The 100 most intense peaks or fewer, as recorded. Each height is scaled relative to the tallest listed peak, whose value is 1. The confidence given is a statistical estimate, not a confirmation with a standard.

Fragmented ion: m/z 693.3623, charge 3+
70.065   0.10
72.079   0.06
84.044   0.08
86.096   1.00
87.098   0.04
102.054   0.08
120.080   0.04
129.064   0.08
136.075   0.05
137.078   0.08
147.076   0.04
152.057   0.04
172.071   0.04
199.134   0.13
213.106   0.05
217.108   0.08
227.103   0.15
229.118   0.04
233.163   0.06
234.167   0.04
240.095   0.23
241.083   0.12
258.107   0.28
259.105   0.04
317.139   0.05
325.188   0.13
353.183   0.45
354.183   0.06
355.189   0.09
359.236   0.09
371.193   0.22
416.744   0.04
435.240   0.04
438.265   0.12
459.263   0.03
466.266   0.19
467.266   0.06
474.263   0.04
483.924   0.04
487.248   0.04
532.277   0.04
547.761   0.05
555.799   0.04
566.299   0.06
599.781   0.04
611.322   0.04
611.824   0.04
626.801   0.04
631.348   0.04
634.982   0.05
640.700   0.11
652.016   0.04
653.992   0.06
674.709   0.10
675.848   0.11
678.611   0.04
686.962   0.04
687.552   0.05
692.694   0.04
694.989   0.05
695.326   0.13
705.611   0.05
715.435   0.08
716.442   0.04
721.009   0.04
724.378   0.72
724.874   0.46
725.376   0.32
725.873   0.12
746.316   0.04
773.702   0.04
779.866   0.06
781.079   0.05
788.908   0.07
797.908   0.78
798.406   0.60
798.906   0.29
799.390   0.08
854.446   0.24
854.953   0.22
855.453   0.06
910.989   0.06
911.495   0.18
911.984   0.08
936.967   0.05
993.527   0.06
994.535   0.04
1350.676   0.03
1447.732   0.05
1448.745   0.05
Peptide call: EQIIFPEIDYDKIDAIR
Confidence: 99%
Competing matches: none found
Chemical formula: C95H148N22O30; Explained intensity: 73%; Backbone bonds with an ion: 10 of 16; Organism: Methylotuvimicrobium alcaliphilum
Peaks accounted for: 86.096 = imm L/I | 797.908 = y13(2+) | 724.378 = y12(2+) | 798.406 = y13(2+) 13C | 724.874 = y12(2+) 13C | 353.183 = b3-18 | 725.376 = y12(2+) 13C2 | 798.906 = y13(2+) 13C2 | 258.107 = b2 | 854.446 = y14(2+) | 240.095 = b2-18 | 371.193 = b3 | 854.953 = y14(2+) 13C | 466.266 = b4-18 | 227.103 = internal-PE | 725.873 = y12(2+) 13C3 | 241.083 = b2-17 | 675.848 = y11(2+) | 70.065 = imm P | 359.236 = y3 | 715.435 = y6 | 84.044 = imm E-18 | 102.054 = a1 | 788.908 = y13-18(2+) | 354.183 = b3-18 13C | 467.266 = b4-18 13C | 993.527 = y8 | 910.989 = y15(2+) | 855.453 = y14(2+) 13C2 | 136.075 = imm Y | 1448.745 = y12 13C | 1447.732 = y12 | 716.442 = y6 13C | 611.824 = y10(2+) 13C | 120.080 = imm F | 611.322 = y10(2+) | 474.263 = y4 | 994.535 = y8 13C | 229.118 = internal-ID | 87.098 = imm L/I 13C | 631.348 = b5 | 487.248 = internal-IFPE | 1350.676 = y11

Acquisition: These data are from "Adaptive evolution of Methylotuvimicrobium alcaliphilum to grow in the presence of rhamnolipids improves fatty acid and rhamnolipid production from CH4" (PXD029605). This one is from Methylotuvimicrobium alcaliphilum 20Z. Recorded for this sample: material: cells; medium: Pi medium with methane. Digestion enzyme: trypsin. The data come from 6550 iFunnel Q-TOF LC/MS.